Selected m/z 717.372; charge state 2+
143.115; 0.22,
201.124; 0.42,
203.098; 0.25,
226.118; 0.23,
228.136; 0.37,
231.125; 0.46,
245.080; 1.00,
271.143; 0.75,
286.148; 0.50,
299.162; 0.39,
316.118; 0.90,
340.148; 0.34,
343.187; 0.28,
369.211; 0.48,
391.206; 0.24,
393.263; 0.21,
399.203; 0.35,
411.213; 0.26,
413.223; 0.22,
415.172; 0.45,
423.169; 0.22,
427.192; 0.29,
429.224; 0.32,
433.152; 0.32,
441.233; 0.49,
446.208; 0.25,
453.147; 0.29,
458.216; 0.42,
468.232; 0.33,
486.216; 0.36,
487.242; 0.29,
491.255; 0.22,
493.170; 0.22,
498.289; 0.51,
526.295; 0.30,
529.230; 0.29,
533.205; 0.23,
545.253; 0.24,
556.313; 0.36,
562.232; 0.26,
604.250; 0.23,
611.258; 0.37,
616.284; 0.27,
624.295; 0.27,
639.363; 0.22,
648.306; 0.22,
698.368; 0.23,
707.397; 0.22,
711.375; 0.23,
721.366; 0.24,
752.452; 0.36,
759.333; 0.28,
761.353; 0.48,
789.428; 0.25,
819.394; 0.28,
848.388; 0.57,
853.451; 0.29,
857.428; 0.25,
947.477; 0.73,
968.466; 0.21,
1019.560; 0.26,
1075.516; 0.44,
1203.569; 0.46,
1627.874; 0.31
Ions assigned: {"y11": 1019.560, "b2": 245.080, "b3": 316.118, "b5": 486.216, "b9": 848.388, "b11": 1075.516, "b13": 1203.569, "b8-H2O": 759.333}
Call: DEAVAYGAAVQAGVL
Conf.: confident, 99%
PTMs: none
Molecular formula: C63H100N16O22
Calculated mass: 1432.7198 Da
Intensity explained: 19%
Protein match: Endoplasmic reticulum chaperone BiP (HSPA5, P11021)
Protein's organism: Homo sapiens
Observed mass: 1432.729 Da

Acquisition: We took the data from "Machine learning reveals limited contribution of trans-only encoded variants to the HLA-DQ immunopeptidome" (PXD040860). The analysed material came from Homo sapiens. Recorded for this sample: run type: fraction series; strain: IHW09090; material: HLA-homozygous B lymphoblastoid cells; medium: RPMI with 15% fetal bovine serum and sodium pyruvate; extract: HLA-DQ-bound peptides (SPVL3 antibody affinity eluate); fraction: RP-HPLC fraction 22. Prep note: protease digestion skipped. The mass spectrometer used for acquisition was TripleTOF 5600.